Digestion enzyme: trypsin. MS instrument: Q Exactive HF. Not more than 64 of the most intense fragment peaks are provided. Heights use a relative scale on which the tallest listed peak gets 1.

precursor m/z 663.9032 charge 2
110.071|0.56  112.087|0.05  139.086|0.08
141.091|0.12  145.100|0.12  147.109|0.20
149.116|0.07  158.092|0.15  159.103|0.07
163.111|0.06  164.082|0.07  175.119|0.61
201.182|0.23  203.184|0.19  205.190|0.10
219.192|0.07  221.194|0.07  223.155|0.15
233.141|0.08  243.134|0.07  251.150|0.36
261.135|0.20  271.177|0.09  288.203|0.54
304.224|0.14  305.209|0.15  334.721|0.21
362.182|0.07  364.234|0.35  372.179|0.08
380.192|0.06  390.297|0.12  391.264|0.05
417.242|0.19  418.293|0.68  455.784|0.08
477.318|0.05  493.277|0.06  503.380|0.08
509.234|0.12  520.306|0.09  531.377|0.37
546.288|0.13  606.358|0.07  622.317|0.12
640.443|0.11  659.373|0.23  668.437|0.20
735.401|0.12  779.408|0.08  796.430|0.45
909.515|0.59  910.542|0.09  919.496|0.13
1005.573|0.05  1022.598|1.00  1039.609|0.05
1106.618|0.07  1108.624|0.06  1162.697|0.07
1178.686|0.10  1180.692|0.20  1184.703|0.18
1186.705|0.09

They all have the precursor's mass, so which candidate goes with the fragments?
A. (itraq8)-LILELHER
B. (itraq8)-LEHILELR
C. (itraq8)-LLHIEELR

Answer C: (itraq8)-LLHIEELR.

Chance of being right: 0.99
Fragment ions: 110.071 Imm-H, 112.087 Imm-R-NH3, 158.092 y1-NH3, 175.119 y1, 223.155 LH-CO internal, 243.134 IE internal, 251.150 LH internal, 271.177 y2-NH3, 288.203 y2, 362.182 HIE-H2O internal, 364.234 LHI internal, 380.192 HIE internal, 390.297 a1, 391.264 b4^2, 417.242 y3, 418.293 b1, 455.784 b5^2, 493.277 LHIE internal, 503.380 a2, 509.234 HIEE internal, 520.306 b6^2, 531.377 b2, 546.288 y4, 640.443 a3, 659.373 y5, 668.437 b3, 779.408 y6-NH3, 796.430 y6, 909.515 y7, 1039.609 b6